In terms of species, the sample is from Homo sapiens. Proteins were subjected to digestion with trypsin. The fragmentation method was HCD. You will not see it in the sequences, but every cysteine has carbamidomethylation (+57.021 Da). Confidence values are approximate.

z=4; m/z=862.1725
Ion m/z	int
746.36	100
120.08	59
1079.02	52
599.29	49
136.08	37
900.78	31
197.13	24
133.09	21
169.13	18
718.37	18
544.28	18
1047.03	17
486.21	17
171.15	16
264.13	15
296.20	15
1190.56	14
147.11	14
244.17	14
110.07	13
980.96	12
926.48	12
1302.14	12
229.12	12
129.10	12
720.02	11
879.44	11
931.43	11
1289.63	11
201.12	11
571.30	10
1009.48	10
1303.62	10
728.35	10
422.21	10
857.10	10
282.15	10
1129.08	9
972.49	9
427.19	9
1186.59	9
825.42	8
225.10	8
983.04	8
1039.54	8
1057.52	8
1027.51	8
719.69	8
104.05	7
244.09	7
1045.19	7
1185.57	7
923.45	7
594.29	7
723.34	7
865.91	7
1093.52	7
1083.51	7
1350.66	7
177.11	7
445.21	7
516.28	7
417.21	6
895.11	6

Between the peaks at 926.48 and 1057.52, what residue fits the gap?
Delta = 131.04; match: methionine (M) (residue mass 131.04).

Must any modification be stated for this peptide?
Yes, specifically oxidation on M26.

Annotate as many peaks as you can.
147.11 y1, 926.48 y7, 1057.52 y8, 1185.57 y9, 865.91 y14^2, 931.43 y15^2, 980.96 y16^2, 1079.02 y18^2, 719.69 y18^3, 1302.14 y22^2, 1350.66 y23^2, 900.78 y23^3, 225.10 b2, 486.21 b5, 599.29 b6, 746.36 b7, 422.21 b8^2, 1027.51 b10, 1190.56 b11, 1289.63 b12, 129.10 y1-18, 1047.03 y18-64^2, 728.35 b7-18, 1009.48 b10-18, 571.30 a6, 718.37 a7, 169.13 int VP-28, 197.13 int VP, 244.09 int DQ, 264.13 int PPS-18, 282.15 int PPS, 296.20 int VPV, 445.21 int PPSY, 544.28 int PPSYV, 104.05 imm(M), 110.07 imm(H), 120.08 imm(F), 136.08 imm(Y), 720.02 y18^3 iso1, 1186.59 y9 iso1

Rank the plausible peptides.
HSGGFIFPPSYVPVVMSELTDQMTFM[Oxidation]ERVK
Est. probability: 95%
Other candidates: none

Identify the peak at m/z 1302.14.
Identity of m/z 1302.14: y22^2 - the last 22 residues (PSYVPVVMSELTDQMTFMERVK), charge 2+.